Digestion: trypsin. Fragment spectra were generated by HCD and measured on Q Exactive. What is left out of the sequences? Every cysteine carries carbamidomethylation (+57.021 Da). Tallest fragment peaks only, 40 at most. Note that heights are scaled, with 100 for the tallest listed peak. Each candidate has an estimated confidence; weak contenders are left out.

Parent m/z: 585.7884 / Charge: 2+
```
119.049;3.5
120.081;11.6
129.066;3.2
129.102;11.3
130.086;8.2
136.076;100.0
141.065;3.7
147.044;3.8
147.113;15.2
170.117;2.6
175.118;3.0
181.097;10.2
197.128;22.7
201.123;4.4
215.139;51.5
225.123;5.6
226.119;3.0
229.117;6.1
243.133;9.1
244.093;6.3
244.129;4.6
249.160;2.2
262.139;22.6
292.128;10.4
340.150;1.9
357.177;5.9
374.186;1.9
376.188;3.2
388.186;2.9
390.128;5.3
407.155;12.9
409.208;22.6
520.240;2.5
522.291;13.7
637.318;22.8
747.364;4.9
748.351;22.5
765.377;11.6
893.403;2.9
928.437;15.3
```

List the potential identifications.
ELYQDLFDK
Posterior probability: 0.99

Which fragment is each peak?
m/z 136.076: immonium Y
m/z 215.139: a2
m/z 637.318: y5
m/z 262.139: y2
m/z 409.208: y3
m/z 748.351: y6-NH3
m/z 928.437: y7
m/z 147.113: y1
m/z 522.291: y4
m/z 407.155: int. YQD
m/z 765.377: y6
m/z 120.081: immonium F
m/z 129.102: y1-H2O
m/z 292.128: int. YQ
m/z 243.133: b2
m/z 130.086: y1-NH3
m/z 244.093: int. QD
m/z 229.117: int. DL
m/z 357.177: int. QDL
m/z 225.123: b2-H2O
m/z 747.364: y6-H2O
m/z 244.129: y2-H2O
m/z 201.123: int. DL-CO
m/z 376.188: int. DLF
m/z 388.186: b3-H2O
m/z 520.240: int. LYQD
m/z 374.186: y6-H2O(2+)